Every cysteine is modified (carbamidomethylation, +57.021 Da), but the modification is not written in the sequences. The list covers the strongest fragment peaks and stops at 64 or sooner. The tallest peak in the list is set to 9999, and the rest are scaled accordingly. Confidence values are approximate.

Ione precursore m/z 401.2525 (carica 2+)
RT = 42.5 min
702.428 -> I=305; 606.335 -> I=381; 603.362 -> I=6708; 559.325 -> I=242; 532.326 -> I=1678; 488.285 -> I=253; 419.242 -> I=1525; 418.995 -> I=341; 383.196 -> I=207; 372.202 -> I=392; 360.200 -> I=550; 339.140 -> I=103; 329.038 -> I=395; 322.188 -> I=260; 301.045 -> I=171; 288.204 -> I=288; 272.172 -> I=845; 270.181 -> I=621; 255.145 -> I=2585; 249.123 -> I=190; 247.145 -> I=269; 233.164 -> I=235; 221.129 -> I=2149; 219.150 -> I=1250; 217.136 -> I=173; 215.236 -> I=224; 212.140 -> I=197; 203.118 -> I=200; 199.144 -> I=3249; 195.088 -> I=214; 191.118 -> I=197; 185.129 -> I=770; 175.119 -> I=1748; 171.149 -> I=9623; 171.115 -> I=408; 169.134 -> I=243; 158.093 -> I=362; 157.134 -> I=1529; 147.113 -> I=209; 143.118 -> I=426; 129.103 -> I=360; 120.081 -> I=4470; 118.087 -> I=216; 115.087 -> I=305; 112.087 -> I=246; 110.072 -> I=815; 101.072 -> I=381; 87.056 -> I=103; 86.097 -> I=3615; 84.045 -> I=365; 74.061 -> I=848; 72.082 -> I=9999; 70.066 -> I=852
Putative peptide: VVALFPR
Match probability: 0.99
Molecular formula: C39H64N10O8; Monoisotopic mass: 800.4909 Da; Intensity explained: 80%; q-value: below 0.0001; Protein match: High-affinity branched-chain amino acid transport protein (ABC superfamily, atp_bind) (braG, Q0RSQ8); Protein positions: 116-122; Organism: Frankia alni; Neutral mass: 800.490 Da
Fragment matches:
702.428 -> I=305 "y6+"; 606.335 -> I=381 "unknown"; 603.362 -> I=6708 "y5+"; 559.325 -> I=242 "unknown"; 532.326 -> I=1678 "y4+"; 488.285 -> I=253 "unknown"; 419.242 -> I=1525 "y3+"; 418.995 -> I=341 "unknown"; 383.196 -> I=207 "unknown"; 372.202 -> I=392 "unknown"; 360.200 -> I=550 "unknown"; 339.140 -> I=103 "unknown"; 329.038 -> I=395 "unknown"; 322.188 -> I=260 "unknown"; 301.045 -> I=171 "unknown"; 288.204 -> I=288 "unknown"; 272.172 -> I=845 "y2+"; 270.181 -> I=621 "b3+"; 255.145 -> I=2585 "y2-NH3+"; 249.123 -> I=190 "unknown"; 247.145 -> I=269 "unknown"; 233.164 -> I=235 "unknown"; 221.129 -> I=2149 "unknown"; 219.150 -> I=1250 "unknown"; 217.136 -> I=173 "unknown"; 215.236 -> I=224 "unknown"; 212.140 -> I=197 "unknown"; 203.118 -> I=200 "unknown"; 199.144 -> I=3249 "b2+"; 195.088 -> I=214 "unknown"; 191.118 -> I=197 "unknown"; 185.129 -> I=770 "AL internal"; 175.119 -> I=1748 "y1+"; 171.149 -> I=9623 "a2+"; 171.115 -> I=408 "VA internal"; 169.134 -> I=243 "unknown"; 158.093 -> I=362 "y1-NH3+"; 157.134 -> I=1529 "AL-CO internal"; 147.113 -> I=209 "unknown"; 143.118 -> I=426 "VA-CO internal"; 129.103 -> I=360 "unknown"; 120.081 -> I=4470 "immonium F"; 118.087 -> I=216 "unknown"; 115.087 -> I=305 "unknown"; 112.087 -> I=246 "immonium R-NH3"; 110.072 -> I=815 "unknown"; 101.072 -> I=381 "unknown"; 87.056 -> I=103 "unknown"; 86.097 -> I=3615 "immonium L/I"; 84.045 -> I=365 "unknown"; 74.061 -> I=848 "unknown"; 72.082 -> I=9999 "immonium V"; 70.066 -> I=852 "immonium P"

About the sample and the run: Sample organism: Frankia alni ACN14a. Sample conditions: strain: ACN14a. Proteolysis: trypsin. The measurements were made on Q Exactive.